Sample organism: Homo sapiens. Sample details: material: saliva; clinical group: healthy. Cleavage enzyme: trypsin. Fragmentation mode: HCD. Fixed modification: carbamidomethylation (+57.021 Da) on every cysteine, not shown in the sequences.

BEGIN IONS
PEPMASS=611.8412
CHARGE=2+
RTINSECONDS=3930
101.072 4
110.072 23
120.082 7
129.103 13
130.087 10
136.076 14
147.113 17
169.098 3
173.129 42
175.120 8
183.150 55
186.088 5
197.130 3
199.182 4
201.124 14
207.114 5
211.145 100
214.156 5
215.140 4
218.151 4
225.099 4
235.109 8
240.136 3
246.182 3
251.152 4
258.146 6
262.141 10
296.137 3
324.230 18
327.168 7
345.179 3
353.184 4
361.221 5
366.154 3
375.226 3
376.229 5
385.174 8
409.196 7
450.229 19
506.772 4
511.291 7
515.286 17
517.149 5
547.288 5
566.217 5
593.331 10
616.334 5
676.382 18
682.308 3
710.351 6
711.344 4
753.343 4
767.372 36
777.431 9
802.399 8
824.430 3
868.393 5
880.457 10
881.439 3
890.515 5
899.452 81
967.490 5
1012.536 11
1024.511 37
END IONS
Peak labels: 129.103 y1-H2O; 130.087 y1-NH3; 147.113 y1; 183.150 a2; 201.124 y2-NH3; 211.145 b2; 218.151 y2; 324.230 b3; 385.174 int. PGQ(deam)T; 450.229 y9^2+; 506.772 y10^2+; 515.286 y5; 616.334 y6; 802.399 y8; 881.439 y9-H2O; 899.452 y9; 1012.536 y10
Assignment: PLLPGQ(deam)TPEAAK (99%)
Modified residues: deamidation on Q6; Chemical formula: C55H91N13O18; Share of listed intensity explained: 50%; Cleavages seen: 7 of 11; Observed mass: 1221.668 Da